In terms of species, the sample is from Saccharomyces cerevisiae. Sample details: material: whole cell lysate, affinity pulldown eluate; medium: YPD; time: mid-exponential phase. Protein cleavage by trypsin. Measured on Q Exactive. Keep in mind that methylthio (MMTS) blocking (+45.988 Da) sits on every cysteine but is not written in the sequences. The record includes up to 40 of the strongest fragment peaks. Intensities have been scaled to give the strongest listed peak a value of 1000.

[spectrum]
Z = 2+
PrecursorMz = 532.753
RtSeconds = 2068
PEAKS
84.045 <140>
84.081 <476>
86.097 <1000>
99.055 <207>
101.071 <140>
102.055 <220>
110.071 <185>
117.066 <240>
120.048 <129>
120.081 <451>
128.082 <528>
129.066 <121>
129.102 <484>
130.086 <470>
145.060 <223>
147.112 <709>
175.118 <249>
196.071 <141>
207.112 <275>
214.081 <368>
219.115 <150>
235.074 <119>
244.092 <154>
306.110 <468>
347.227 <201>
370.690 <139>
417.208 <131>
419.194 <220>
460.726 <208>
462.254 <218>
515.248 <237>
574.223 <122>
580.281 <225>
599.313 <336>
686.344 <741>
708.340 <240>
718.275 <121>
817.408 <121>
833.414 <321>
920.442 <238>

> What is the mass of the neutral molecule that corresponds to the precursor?
(m/z − 1.00728) × 2 = 1063.491 Da.

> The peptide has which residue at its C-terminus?
K (lysine).

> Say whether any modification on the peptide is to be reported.
No, none to report.

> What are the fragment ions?
mz,ion
147.112,y1 +K
347.227,y3 +SI
462.254,y4 +D
599.313,y5 +H
686.344,y6 +S
833.414,y7 +F
417.208,y7 2+
920.442,y8 +S
460.726,y8 2+
145.060,b2 +GS
718.275,b7
129.102,y1-H2O
130.086,y1-NH3
214.081,b3-H2O
117.066,a2
84.081,K-NH3 immonium
86.097,L/I immonium
110.071,H immonium
120.081,F immonium

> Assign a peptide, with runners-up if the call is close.
GSSFSHDSIK (confidence 0.99)

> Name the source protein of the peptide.
Partitioning protein REP1 (REP1, P03871), residues 319 to 328.

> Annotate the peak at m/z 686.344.
That peak, m/z 686.344, is y6: the last 6 residues (SHDSIK), charge 1+.

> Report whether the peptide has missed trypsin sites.
Missed sites: 0.

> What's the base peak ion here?
mz=86.097; ion=L/I immonium; description=the immonium ion of leucine or isoleucine